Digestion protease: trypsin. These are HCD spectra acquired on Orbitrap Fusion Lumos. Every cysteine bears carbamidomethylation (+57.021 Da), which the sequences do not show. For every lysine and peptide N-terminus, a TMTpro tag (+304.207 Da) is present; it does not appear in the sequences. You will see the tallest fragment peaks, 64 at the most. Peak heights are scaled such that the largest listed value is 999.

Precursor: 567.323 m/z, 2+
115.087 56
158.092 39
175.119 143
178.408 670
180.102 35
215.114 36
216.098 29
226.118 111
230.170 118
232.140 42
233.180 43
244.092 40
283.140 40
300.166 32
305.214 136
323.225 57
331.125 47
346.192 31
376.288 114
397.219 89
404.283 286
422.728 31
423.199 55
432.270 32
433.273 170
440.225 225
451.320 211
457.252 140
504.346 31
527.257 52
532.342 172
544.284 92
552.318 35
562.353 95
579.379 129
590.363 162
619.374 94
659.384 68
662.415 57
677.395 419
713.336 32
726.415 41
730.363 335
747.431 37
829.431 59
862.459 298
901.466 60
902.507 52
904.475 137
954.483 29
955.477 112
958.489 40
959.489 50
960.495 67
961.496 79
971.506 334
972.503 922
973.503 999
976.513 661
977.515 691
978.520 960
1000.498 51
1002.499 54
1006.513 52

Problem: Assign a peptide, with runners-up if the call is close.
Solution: VWSPQGR
Reliability: very high, 98%

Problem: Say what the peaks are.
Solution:
175.12  y1
232.14  y2
457.25  y4
544.28  y5
730.36  y6
404.28  b1
590.36  b2
677.40  b3
902.51  b5
158.09  y1-NH3
215.11  y2-NH3
440.23  y4-NH3
527.26  y5-NH3
713.34  y6-NH3
659.38  b3-H2O
376.29  a1
283.14  int PQG
305.21  whole tag